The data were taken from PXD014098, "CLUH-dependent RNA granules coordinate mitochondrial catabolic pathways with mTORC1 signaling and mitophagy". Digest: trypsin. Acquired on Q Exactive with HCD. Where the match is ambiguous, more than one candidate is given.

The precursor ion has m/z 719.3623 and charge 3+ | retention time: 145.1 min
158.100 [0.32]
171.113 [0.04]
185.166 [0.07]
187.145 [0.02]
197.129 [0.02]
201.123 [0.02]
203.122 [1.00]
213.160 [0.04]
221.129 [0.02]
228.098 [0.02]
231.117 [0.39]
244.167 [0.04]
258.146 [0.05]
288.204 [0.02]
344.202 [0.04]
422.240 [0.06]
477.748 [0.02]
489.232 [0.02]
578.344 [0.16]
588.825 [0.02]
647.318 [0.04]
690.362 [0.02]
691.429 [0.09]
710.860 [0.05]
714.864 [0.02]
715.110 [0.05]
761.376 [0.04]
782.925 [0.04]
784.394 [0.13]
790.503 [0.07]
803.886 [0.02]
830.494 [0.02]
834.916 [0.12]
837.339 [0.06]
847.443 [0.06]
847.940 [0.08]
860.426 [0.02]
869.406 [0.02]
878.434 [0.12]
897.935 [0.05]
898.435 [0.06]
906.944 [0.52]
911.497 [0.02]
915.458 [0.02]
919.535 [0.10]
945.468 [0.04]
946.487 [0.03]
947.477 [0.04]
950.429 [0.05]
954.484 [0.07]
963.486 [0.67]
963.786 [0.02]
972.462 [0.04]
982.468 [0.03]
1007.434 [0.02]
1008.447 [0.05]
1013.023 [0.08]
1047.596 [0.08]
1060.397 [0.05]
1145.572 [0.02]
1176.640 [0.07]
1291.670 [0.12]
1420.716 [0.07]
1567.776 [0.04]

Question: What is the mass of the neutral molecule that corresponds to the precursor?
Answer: 2155.065 Da, where the mass equals 3 times (m/z − 1.00728).

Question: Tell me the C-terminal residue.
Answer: K, lysine.

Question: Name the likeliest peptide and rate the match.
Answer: MVLGSTFEDEQEVIRFQK (99%)

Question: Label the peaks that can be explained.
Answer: 203.122: a_2, 963.486: y_16(2+), 906.944: y_15(2+), 231.117: b_2, 578.344: y_4, 784.394: y_12(2+), 878.434: y_14(2+), 834.916: y_13(2+), 1291.670: y_10, 919.535: y_7, 691.429: y_5, 1047.596: y_8, 1013.023: y_17(2+), 1420.716: y_11, 1176.640: y_9, 790.503: y_6, 954.484: y_16-18(2+), 185.166: int. VL-28, 898.435: y_15-17(2+), 422.240: y_3, 710.860: y_11(2+), 258.146: y_2-17, 897.935: y_15-18(2+), 344.202: b_3, 171.113: int. LG, 1567.776: y_12, 213.160: int. VL, 588.825: y_9(2+)

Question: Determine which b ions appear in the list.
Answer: b2 and b3.

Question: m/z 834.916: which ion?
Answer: Identity of m/z 834.916: y_13(2+) - the last 13 residues (TFEDEQEVIRFQK), charge 2+.